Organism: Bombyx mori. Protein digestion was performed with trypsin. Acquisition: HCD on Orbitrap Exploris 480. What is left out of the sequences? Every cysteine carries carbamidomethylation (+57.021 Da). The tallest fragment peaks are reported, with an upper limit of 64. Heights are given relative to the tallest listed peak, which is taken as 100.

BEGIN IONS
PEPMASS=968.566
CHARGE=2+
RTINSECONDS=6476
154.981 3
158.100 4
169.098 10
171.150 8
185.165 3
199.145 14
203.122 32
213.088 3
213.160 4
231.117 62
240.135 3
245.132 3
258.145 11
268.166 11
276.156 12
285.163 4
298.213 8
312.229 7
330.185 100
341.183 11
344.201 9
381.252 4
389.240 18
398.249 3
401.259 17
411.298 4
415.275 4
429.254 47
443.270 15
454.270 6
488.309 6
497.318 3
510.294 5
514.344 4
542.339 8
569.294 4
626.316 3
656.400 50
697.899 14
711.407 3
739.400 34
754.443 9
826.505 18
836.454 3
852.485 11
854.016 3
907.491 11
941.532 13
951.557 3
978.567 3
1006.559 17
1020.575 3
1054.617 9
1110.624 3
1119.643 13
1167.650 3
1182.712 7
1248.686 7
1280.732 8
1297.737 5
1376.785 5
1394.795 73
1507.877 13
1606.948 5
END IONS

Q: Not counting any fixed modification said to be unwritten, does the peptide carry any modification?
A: No, there is none to report.

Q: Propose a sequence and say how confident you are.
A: MVVVLPDKIDGLPAVLEK - 99%

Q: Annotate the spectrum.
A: int(PA) at 169.10 | int(VV-CO) at 171.15 | int(VL-CO) at 185.17 | int(VV) at 199.15 | a2 at 203.12 | int(PD) at 213.09 | int(VL) at 213.16 | b2 at 231.12 | y2-H2O at 258.15 | int(GLP) at 268.17 | y2 at 276.16 | int(VVV) at 298.21 | int(VVL) at 312.23 | b3 at 330.19 | int(PDK) at 341.18 | int(LPAV) at 381.25 | y3 at 389.24 | a4 at 401.26 | int(VVVL) at 411.30 | b4 at 429.25 | int(LPDK) at 454.27 | y4 at 488.31 | int(PAVLE) at 510.29 | a5 at 514.34 | b5 at 542.34 | int(PDKID) at 569.29 | int(PDKIDG) at 626.32 | y6 at 656.40 | y13²⁺ at 697.90 | y14²⁺ at 754.44 | y8 at 826.51 | y9 at 941.53 | b9-NH3 at 978.57 | y10 at 1054.62 | b10 at 1110.62 | b11 at 1167.65 | y11 at 1182.71 | b12 at 1280.73 | y12 at 1297.74 | y13-H2O at 1376.79 | y13 at 1394.80 | y14 at 1507.88 | y15 at 1606.95